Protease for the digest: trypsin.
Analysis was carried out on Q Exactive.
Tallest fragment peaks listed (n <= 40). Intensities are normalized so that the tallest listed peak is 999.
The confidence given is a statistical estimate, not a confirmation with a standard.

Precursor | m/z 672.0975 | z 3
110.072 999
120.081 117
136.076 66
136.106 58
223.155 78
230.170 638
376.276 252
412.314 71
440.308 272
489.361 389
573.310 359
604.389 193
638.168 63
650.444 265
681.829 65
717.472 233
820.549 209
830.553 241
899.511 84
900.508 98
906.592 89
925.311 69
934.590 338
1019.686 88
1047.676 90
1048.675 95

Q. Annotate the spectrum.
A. {"y1 +K(tmt)": 376.28, "y2 +L": 489.36, "y3 +D": 604.39, "y4 +L": 717.47, "y5 +I": 830.55, "b2 +(tmt)-PL": 440.31, "b4 +PL": 650.44, "b6 +LG": 820.55, "b7 +N": 934.59, "b8 +L": 1047.68, "a2": 412.31, "a7": 906.59, "a8": 1019.69, "immonium H": 110.07, "tag ion": 230.17, "b8 isotope": 1048.68}

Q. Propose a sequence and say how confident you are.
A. (tmt)-PLPLLGNLHILDLK(tmt) - very high